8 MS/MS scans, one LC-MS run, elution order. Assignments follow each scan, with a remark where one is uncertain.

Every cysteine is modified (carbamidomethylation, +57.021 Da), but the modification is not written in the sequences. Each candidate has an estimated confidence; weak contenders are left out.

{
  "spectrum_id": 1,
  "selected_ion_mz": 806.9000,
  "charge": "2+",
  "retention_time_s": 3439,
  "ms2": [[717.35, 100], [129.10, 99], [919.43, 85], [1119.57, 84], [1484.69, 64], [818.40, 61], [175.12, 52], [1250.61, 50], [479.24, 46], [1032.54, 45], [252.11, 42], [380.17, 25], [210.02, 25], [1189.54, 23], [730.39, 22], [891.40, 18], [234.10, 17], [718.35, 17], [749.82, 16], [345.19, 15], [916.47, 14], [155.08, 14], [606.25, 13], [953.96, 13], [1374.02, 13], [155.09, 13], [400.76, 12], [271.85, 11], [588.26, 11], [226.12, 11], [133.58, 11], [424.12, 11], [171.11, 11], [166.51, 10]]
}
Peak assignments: y6 = 717.35, y10 = 1119.57, y13 = 1484.69, y7 = 818.40, y1 = 175.12, y11 = 1250.61, internal FMSL = 479.24, y9 = 1032.54, b3-H2O = 345.19
Rank 1: KSFMSLTTPTQSER
Confidence: 0.99
Calculated monoisotopic mass: 1611.7927 Da
Mass error: -4.5 ppm
Share of listed intensity explained: 48%
Bond coverage: 7 of 13
Taxon: Homo sapiens

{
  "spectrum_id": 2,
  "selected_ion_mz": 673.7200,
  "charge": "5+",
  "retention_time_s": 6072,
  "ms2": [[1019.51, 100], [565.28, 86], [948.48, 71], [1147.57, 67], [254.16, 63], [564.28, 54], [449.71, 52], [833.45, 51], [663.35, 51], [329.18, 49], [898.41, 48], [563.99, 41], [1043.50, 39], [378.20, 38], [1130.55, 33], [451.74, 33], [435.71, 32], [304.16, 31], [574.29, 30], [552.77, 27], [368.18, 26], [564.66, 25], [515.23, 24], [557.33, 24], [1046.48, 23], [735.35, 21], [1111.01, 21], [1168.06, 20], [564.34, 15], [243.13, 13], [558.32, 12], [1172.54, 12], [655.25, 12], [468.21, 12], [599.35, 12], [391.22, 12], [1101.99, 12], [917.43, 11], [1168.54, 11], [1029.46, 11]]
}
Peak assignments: y10 = 1019.51, y11-H2O(2+) = 565.28, y9 = 948.48, y11 = 1147.57, y5 = 564.28, y8 = 833.45, y6 = 663.35, internal SIQ = 329.18, y4 = 378.20, y11-NH3 = 1130.55, y11(2+) = 574.29, internal LE = 243.13
Rank 1: [Acetyl]-PWDDETDMAKLEECVRSIQADGLVWGSSK
Confidence: 0.90
Calculated monoisotopic mass: 3363.5388 Da
Mass error: +7.4 ppm
Share of listed intensity explained: 49%
Bond coverage: 7 of 28
Taxon: Homo sapiens

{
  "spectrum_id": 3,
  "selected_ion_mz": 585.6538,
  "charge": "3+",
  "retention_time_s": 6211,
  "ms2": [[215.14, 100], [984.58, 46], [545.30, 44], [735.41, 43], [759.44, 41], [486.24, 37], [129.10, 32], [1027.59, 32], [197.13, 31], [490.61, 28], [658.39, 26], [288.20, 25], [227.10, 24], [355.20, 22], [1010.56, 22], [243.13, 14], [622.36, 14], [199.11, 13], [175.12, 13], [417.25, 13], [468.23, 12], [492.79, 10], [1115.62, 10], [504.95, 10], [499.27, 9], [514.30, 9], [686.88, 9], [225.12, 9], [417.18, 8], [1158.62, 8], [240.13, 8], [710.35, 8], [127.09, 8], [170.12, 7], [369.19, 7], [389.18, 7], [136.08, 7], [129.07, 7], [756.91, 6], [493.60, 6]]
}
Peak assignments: internal TL = 215.14, y8 = 984.58, y4 = 545.30, y12(2+) = 735.41, y6 = 759.44, internal PEKM = 486.24, internal TL-H2O = 197.13, y12(3+) = 490.61, y5 = 658.39, y2 = 288.20, internal PE = 227.10, a3 = 355.20, internal EL = 243.13, y10(2+) = 622.36, internal PE-CO = 199.11, y1 = 175.12, y3 = 417.25, y8(2+) = 492.79, y9 = 1115.62, y11(2+) = 686.88, internal EL-H2O = 225.12, internal EKM = 389.18
Rank 1: [Carbamyl]-ELPEKMPKTLQELR
Confidence: 0.99
Calculated monoisotopic mass: 1753.9397 Da
Mass error: -0.0 ppm
Share of listed intensity explained: 74%
Bond coverage: 11 of 13
Taxon: Homo sapiens

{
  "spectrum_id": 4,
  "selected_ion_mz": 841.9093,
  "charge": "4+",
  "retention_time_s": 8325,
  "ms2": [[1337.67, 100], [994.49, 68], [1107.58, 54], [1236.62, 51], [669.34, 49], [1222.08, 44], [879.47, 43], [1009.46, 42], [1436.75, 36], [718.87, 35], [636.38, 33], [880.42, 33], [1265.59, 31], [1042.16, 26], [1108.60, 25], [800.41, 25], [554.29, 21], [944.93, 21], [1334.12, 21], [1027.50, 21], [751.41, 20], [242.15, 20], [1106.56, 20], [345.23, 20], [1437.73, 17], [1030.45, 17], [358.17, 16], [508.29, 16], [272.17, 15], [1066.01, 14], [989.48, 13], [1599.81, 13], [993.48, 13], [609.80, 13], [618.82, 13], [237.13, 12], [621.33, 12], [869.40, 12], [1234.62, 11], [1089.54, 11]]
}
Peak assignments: y11 = 1337.67, y8 = 994.49, y9 = 1107.58, y10 = 1236.62, y11(2+) = 669.34, y21(2+) = 1222.08, y7 = 879.47, y16(2+) = 1009.46, y12 = 1436.75, y12(2+) = 718.87, y5 = 636.38, y14(2+) = 880.42, y22(2+) = 1265.59, y13(2+) = 800.41, y9(2+) = 554.29, y15(2+) = 944.93, y23(2+) = 1334.12, y27(3+) = 1027.50, y6 = 751.41, internal GAL = 242.15, b11 = 1106.56, y3 = 345.23, y4 = 508.29, y17(2+) = 1066.01, y13 = 1599.81, y10-H2O(2+) = 609.80, y10(2+) = 618.82, internal VH = 237.13, b13 = 1234.62, b11-NH3 = 1089.54
Rank 1: [Carbamyl]-GAIDAKVHSPSGALEECYVTEIDQDKYAVR
Confidence: 0.95
Calculated monoisotopic mass: 3363.6041 Da
Mass error: +1.2 ppm
Share of listed intensity explained: 85%
Bond coverage: 20 of 29
Taxon: Homo sapiens

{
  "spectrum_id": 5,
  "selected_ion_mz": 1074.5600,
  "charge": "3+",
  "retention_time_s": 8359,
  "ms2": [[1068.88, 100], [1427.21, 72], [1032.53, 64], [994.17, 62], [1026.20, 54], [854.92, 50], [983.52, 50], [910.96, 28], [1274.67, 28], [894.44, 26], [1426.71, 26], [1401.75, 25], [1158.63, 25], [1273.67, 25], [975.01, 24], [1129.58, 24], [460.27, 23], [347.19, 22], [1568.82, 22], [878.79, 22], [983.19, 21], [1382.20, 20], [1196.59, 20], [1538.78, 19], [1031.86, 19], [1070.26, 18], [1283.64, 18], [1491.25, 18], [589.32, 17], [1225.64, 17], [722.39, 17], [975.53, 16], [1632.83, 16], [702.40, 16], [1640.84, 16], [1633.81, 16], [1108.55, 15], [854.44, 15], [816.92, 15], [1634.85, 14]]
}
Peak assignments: precursor-NH3(3+) = 1068.88, y25(2+) 13C = 1427.21, b18(2+) = 1032.53, y26(3+) = 994.17, b16(2+) = 910.96, y11 13C = 1274.67, y25(2+) = 1426.71, y12 = 1401.75, y10 = 1158.63, y11 = 1273.67, b17(2+) = 975.01, b10 = 1129.58, y4 = 460.27, y3 = 347.19, b21(2+) = 1196.59, y27-NH3(2+) = 1538.78, y5 = 589.32, y21(2+) = 1225.64, y6 = 702.40
Rank 1: KLKGTEDELDKYSEALKDAQEKLELAEK
Confidence: 0.90
Calculated monoisotopic mass: 3220.6715 Da
Mass error: -4.1 ppm
Share of listed intensity explained: 57%
Bond coverage: 12 of 27

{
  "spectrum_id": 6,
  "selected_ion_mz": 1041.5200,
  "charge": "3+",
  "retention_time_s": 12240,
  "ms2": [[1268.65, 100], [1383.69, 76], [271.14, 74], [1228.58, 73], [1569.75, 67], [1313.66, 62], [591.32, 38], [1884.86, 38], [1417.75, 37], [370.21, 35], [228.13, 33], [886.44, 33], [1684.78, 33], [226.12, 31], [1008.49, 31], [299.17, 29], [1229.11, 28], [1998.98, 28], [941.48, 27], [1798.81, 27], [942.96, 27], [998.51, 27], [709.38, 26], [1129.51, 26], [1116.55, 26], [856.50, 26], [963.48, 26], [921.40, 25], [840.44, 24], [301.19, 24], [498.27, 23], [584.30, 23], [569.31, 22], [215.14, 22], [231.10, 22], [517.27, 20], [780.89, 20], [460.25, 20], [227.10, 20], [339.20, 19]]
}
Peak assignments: y12 = 1268.65, y13 = 1383.69, b3 = 271.14, y15 = 1569.75, y18 = 1884.86, internal AGV = 228.13, y16 = 1684.78, b11-H2O = 1008.49, internal AGVA = 299.17, y18(2+) = 942.96, b6 = 498.27, b7 = 569.31, y4 = 460.25
Rank 1: AAQAGVAVGDWVLSIDGEN[Deamidated]AGSLTHIEAQNK
Confidence: 0.70
Also possible: AAQAGVAVGDWVLSIDGENAGSLTHIEAQN[Deamidated]K (confidence 0.10); AAQAGVAVGDWVLSIDGENAGSLTHIEAQ[Deamidated]NK (confidence 0.05)
The peaks do not settle the modification site.
Taxon: Homo sapiens

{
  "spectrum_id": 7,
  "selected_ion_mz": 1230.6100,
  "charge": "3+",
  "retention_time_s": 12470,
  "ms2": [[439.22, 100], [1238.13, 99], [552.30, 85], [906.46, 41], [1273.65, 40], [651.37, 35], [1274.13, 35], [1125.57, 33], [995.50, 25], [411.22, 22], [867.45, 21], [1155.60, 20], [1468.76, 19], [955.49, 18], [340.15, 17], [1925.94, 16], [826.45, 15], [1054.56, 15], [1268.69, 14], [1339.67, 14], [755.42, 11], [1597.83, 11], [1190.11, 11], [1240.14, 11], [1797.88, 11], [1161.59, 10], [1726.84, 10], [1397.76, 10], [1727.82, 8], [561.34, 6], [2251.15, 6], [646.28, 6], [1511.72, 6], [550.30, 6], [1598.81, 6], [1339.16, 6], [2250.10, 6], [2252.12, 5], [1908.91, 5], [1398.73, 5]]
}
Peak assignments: b4-H2O = 439.22, y24(2+) = 1238.13, b5-H2O = 552.30, y25(2+) = 1273.65, b6-H2O = 651.37, y21(2+) = 1125.57, b10-H2O = 995.50, b8-H2O = 867.45, y11 = 1155.60, y14 = 1468.76, y9 = 955.49, b3-H2O = 340.15, y18 = 1925.94, y8 = 826.45, y10 = 1054.56, y12 = 1268.69, y26(2+) 13C = 1339.67, y7 = 755.42, y15 = 1597.83, y17 = 1797.88, y16 = 1726.84, y13 = 1397.76, y5 = 561.34, internal PGAPQV = 550.30, y26(2+) = 1339.16, y21 = 2250.10, y18-NH3 = 1908.91
Rank 1: Q[Deamidated]VEVIVDTGAMAPGAPQVQAEEAELTVEAGHTATLR
Confidence: 0.85
Also possible: QVEVIVDTGAMAPGAPQVQAEEAELTVEAGHTATLR picked at isotope +1 (confidence 0.05)
A deamidated peptide is hard to tell from a heavier isotope of the unmodified one.
Calculated monoisotopic mass: 3688.8254 Da
Mass error: -4.7 ppm
Share of listed intensity explained: 80%
Bond coverage: 17 of 35
Taxon: Homo sapiens

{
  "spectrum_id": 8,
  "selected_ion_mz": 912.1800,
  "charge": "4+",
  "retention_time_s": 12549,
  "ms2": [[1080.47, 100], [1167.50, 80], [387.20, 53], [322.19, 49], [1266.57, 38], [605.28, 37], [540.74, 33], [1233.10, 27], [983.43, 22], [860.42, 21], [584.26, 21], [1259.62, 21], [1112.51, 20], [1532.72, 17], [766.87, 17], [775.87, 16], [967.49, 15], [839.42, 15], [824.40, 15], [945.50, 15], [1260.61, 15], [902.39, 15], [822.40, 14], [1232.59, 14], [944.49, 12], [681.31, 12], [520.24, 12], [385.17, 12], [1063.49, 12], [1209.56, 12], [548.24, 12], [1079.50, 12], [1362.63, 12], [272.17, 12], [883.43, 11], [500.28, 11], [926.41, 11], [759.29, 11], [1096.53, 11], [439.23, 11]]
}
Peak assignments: y9 = 1080.47, y10 = 1167.50, b3 = 387.20, y2 = 322.19, y11 = 1266.57, y9(2+) = 540.74, y10(2+) = 584.26, y12-NH3 = 1362.63, b4 = 500.28, y7 = 926.41
Rank 1: SLWIGYSFLMHTAAGDEGGGQSLVSPGSCLEDFR picked at isotope +1
Confidence: 0.60
Also possible: anything else (confidence 0.40)

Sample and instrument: Material from Homo sapiens was analysed. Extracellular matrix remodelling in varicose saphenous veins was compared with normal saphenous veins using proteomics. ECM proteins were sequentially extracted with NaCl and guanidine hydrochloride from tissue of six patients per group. Conditions of this sample: material: saphenous vein tissue; clinical group: varicose vein; extract: 4 M guanidine hydrochloride extract. Digestion: trypsin. Acquired with HCD fragmentation.